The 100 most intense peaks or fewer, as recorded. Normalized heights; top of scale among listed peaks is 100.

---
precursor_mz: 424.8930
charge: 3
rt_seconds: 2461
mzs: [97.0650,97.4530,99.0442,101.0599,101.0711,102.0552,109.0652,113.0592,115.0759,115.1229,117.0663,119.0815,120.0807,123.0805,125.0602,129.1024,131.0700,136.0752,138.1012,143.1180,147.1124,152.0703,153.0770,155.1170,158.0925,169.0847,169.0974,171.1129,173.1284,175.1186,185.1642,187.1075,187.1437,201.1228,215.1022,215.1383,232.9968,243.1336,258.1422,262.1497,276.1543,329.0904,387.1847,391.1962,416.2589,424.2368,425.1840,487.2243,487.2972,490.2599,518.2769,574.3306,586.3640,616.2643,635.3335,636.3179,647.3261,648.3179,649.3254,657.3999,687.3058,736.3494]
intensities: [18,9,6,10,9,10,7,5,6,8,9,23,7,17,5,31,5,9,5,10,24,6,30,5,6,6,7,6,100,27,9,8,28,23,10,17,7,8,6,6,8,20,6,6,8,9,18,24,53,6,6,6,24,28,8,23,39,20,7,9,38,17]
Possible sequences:
* RTNDEAVAQLR, probability 99%
Mods: none
Chemical formula: C51H89N19O19
Monoisotopic mass: 1271.6582 Da
Bond coverage: 6 of 10
Organism: Chlamydomonas reinhardtii
Order taken from the database: R1-D4, Q9-L10
Labelled peaks: 101.07 (Imm-Q) | 102.06 (Imm-E) | 158.09 (y1-NH3) | 175.12 (y1) | 416.26 (y3) | 487.22 (b4) | 487.30 (y4) | 586.36 (y5) | 616.26 (b5) | 657.40 (y6) | 687.31 (b6)

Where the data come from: The sample originates from Chlamydomonas reinhardtii. Soluble mating secretome separated by SDS-PAGE, gel slices in-gel digested with trypsin; nanoUPLC C18 reversed-phase, 3-35% acetonitrile gradient, Orbitrap Fusion DDA; Mascot search. Experimental condition: material: soluble secretome of mating gametes; extract: SDS-PAGE gel slice, tryptic digest. Proteins were proteolysed with trypsin. The mass spectrometer was Orbitrap Fusion.